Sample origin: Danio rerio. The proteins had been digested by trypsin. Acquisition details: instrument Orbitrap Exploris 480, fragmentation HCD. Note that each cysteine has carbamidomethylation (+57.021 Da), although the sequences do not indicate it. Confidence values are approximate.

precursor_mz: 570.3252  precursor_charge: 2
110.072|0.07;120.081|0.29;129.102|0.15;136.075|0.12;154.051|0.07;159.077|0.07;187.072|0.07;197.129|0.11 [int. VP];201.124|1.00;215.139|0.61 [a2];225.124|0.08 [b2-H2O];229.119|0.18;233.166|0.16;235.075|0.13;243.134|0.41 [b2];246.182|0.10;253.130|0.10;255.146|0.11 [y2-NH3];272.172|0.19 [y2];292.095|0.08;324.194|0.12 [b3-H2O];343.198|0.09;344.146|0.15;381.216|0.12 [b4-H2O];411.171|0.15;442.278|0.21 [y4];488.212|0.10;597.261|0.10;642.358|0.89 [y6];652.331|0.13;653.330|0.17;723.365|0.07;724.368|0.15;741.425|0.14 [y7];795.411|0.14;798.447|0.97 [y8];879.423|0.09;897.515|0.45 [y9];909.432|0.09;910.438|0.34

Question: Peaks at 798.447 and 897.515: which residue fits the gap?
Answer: The match is valine (V): gap 99.068, residue mass 99.068.

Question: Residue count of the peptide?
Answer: Its length is 11 residues.

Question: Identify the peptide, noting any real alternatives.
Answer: ELVGVAEAVPR 0.99

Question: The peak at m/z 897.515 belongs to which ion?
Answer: Ion: y9. m/z: 897.515. Corresponds to the last 9 residues (VGVAEAVPR), charge 1+.

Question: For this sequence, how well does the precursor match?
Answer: +1.1 ppm, based on a calculated m/z of 570.3246.